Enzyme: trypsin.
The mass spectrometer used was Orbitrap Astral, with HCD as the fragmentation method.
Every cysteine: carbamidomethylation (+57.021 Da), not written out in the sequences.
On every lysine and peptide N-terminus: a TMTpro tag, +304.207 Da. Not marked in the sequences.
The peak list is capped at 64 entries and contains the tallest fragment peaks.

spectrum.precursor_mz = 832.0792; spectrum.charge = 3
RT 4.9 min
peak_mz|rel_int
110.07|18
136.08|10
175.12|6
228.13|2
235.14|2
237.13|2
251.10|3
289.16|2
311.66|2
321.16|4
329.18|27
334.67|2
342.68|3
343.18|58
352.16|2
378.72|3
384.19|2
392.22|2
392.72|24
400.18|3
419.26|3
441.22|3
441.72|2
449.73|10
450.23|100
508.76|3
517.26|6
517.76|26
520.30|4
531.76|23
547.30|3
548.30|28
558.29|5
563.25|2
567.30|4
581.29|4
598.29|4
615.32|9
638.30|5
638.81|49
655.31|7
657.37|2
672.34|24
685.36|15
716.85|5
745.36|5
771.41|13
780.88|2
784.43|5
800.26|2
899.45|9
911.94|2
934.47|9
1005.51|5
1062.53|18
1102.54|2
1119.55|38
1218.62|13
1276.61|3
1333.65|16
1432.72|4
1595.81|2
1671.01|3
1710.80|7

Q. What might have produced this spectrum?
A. NEHVDYVDVGGAYVGPTQNR
Assignment confidence: 99%

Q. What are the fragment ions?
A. y1 at 175.12 | y2 at 289.16 | y5 at 615.32 | y6 at 672.34 | y7 at 771.41 | y8 at 934.47 | y9 at 1005.51 | y11 at 1119.55 | y12 at 1218.62 | y13 at 1333.65 | y16 at 1710.80 | b1 at 419.26 | b2 at 548.30 | b3 at 685.36 | b3^2 at 343.18 | b4 at 784.43 | b4^2 at 392.72 | b5 at 899.45 | b5^2 at 450.23 | b6 at 1062.53 | b6^2 at 531.76 | b7^2 at 581.29 | b8 at 1276.61 | b8^2 at 638.81 | b10^2 at 716.85 | b11^2 at 745.36 | b12^2 at 780.88 | b14^2 at 911.94 | y5-17 at 598.29 | y6-17 at 655.31 | y11-17 at 1102.54 | b3-17^2 at 334.67 | b5-18^2 at 441.22 | b5-17^2 at 441.72 | a2 at 520.30 | a3 at 657.37 | int. HV at 237.13 | int. HVD at 352.16 | int. GPTQ at 384.19 | imm(H) at 110.07 | imm(Y) at 136.08

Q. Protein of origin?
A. Amine oxidase [flavin-containing] A (MAOA, P21397), residues 57 to 76.

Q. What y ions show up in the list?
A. y1, y2, y5, y6, y7, y8, y9, y11, y12, y13 and y16.